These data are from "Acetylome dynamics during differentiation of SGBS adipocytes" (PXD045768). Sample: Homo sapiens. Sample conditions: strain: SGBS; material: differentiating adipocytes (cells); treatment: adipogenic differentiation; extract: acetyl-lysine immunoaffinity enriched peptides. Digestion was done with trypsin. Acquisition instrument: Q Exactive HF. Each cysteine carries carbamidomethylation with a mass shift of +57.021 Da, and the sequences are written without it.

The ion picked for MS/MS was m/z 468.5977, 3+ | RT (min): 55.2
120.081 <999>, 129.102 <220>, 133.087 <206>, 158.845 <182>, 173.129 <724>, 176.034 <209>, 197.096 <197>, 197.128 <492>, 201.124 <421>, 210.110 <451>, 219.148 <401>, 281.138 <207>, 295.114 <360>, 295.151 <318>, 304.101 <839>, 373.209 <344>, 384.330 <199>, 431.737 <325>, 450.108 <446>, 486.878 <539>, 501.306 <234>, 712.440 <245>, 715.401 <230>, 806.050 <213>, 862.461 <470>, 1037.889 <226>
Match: ELSLVFVDKPEK 85% / another sequence or form 15%
Molecular formula: C65H106N14O20
Monoisotopic mass: 1402.7708 Da
Precursor mass error: +0.3 ppm
Explained intensity: 29%
Bonds covered: 4 of 11
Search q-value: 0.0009
Order taken from the database: E1-V5, V7-D8, P10-K12
Peak annotations: 373.209 = y_3 | 501.306 = y_4 | 715.401 = y_6 | 862.461 = y_7 | 431.737 = y_7 2+ | 129.102 = y_1-H2O | 120.081 = F immonium